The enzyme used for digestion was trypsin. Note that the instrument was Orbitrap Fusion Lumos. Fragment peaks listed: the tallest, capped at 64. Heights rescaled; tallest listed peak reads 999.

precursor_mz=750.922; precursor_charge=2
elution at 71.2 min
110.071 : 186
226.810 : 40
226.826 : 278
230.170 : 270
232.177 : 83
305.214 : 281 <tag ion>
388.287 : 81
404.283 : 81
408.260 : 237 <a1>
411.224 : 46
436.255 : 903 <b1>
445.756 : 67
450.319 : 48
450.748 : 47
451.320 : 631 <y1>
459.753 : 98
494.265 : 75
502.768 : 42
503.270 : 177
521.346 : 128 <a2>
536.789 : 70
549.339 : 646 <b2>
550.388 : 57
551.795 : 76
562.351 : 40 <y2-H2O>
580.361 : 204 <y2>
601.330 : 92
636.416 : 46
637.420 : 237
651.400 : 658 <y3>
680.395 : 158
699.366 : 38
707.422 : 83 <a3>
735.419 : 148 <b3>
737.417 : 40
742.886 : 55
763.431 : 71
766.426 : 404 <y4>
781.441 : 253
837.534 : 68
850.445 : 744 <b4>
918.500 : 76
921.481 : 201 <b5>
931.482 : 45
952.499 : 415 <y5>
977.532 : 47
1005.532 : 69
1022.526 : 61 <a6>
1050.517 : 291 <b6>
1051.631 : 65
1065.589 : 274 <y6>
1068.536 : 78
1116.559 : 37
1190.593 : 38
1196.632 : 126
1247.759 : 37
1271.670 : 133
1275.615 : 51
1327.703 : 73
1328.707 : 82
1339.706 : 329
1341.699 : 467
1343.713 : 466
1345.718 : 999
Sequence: (tmtpro)-MIWDAEK(tmtpro)
Chance of being right: 99%
Mods: a TMTpro tag on the N-terminus and a TMTpro tag on K7
Elemental formula: C56[13C]14H111N11[15N]4O18S
Calculated monoisotopic mass: 1499.8303 Da
Explained intensity: 51%
Cleavages seen: 6 of 6
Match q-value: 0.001
Precursor neutral mass: 1499.829 Da
Order not fixed by the main ion series: none